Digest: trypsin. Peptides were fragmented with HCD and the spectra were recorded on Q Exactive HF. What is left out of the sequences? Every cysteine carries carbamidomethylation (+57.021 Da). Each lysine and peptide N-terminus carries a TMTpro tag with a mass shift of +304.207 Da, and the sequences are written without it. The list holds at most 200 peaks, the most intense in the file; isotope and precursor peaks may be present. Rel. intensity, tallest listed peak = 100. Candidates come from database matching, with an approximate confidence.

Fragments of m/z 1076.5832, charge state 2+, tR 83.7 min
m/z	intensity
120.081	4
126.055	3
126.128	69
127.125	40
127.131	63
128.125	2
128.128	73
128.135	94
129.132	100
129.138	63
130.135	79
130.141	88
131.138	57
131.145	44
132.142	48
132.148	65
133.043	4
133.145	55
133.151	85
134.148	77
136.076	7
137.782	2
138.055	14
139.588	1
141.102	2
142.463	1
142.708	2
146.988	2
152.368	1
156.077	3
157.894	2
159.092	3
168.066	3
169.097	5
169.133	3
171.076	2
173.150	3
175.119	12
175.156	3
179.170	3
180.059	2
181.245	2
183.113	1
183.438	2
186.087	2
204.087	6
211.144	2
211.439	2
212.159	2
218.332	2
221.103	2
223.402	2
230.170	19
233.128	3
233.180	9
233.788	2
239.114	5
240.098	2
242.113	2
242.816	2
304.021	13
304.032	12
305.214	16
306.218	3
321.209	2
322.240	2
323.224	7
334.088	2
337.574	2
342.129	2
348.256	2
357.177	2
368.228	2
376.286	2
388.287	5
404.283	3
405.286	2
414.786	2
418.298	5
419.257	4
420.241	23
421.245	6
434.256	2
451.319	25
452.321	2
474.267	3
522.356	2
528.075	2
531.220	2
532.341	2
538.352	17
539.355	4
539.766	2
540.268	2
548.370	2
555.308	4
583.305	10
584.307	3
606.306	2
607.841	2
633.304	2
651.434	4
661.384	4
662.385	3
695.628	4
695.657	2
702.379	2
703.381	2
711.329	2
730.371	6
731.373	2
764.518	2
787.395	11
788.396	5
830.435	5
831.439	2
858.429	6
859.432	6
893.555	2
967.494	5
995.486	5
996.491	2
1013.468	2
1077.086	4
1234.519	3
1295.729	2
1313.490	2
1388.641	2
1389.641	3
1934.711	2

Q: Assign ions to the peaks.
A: 451.32 -> y1 +K; 538.35 -> y2 +S; 651.43 -> y3 +L; 764.52 -> y4 +L; 893.56 -> y5 +E; 420.24 -> b1 +D; 583.31 -> b2 +Y; 730.37 -> b3 +F; 787.40 -> b4 +G; 858.43 -> b5 +A; 995.49 -> b6 +H; 1388.64 -> b9 +TYE; 539.77 -> b7-H2O^2+; 555.31 -> a2; 702.38 -> a3; 830.44 -> a5; 967.49 -> a6; 531.22 -> HTYE internal; 120.08 -> Imm-F; 136.08 -> Imm-Y; 305.21 -> intact tag; 126.13 -> tag reporter; 127.13 -> tag reporter; 127.13 -> tag reporter; 128.13 -> tag reporter; 128.13 -> tag reporter; 128.14 -> tag reporter; 129.13 -> tag reporter; 129.14 -> tag reporter; 130.14 -> tag reporter; 130.14 -> tag reporter; 131.14 -> tag reporter; 131.15 -> tag reporter; 132.14 -> tag reporter; 132.15 -> tag reporter; 133.15 -> tag reporter; 133.15 -> tag reporter; 134.15 -> tag reporter; 306.22 -> intact tag isotope; 421.25 -> b1 isotope; 452.32 -> y1 isotope; 539.36 -> y2 isotope; 540.27 -> b7-H2O^2+ isotope; 584.31 -> b2 isotope; 703.38 -> a3 isotope; 731.37 -> b3 isotope; 788.40 -> b4 isotope; 831.44 -> a5 isotope; 859.43 -> b5 isotope; 996.49 -> b6 isotope; 1389.64 -> b9 isotope

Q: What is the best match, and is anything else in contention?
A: DYFGAHTYELLSK (confidence 99%)